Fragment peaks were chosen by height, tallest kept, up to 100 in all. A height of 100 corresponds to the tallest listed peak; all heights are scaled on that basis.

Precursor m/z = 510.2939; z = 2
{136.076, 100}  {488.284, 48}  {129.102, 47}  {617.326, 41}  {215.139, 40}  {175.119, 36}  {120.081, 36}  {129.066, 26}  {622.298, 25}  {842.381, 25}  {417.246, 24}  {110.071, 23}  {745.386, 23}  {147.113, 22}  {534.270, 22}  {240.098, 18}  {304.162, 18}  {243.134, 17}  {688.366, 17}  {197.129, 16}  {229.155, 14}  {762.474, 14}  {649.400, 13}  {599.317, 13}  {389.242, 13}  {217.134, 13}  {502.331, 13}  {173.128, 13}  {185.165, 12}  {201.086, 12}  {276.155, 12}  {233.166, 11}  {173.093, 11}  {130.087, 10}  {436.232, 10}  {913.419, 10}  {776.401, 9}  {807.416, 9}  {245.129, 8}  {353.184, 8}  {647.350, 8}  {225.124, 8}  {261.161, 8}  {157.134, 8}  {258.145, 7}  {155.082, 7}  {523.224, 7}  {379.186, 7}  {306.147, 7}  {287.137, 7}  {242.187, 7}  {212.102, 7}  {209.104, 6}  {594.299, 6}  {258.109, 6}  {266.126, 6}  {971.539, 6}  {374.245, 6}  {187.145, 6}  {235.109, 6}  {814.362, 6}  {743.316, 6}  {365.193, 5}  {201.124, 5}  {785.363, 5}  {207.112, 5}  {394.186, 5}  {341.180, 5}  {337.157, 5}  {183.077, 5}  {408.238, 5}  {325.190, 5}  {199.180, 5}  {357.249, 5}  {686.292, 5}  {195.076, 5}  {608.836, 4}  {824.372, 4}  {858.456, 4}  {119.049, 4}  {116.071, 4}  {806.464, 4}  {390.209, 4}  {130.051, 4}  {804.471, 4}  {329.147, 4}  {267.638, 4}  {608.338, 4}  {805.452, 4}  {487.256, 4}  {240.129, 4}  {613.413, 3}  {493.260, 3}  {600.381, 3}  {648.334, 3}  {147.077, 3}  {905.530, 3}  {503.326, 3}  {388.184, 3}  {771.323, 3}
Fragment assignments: 147.113 = y1 +K, 276.155 = y2 +E, 389.242 = y3 +L, 502.331 = y4 +L, 649.400 = y5 +F, 762.474 = y6 +L, 258.109 = b2 +EQ, 129.102 = y1-H2O, 130.087 = y1-NH3, 258.145 = y2-H2O, 240.098 = b2-H2O, 353.184 = b3-H2O, 120.081 = F immonium
Ranking: {"EQLFLLEK": 0.90}
Modified residues: none; Chemical formula: C48H78N10O14; Neutral mass: 1018.573 Da; Order taken from the database: E1-Q2

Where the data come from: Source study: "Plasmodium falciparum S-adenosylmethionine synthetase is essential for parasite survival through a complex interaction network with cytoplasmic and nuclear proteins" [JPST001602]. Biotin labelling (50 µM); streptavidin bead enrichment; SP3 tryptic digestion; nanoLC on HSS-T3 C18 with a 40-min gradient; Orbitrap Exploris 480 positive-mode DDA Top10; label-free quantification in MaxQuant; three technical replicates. Recorded for this sample: organism: Plasmodium falciparum; strain: NF54; extract: streptavidin pull-down of biotinylated proteins; method: nanoLC-MS/MS Orbitrap Exploris 480 DDA positive mode. Proteolysis: trypsin. These are HCD spectra.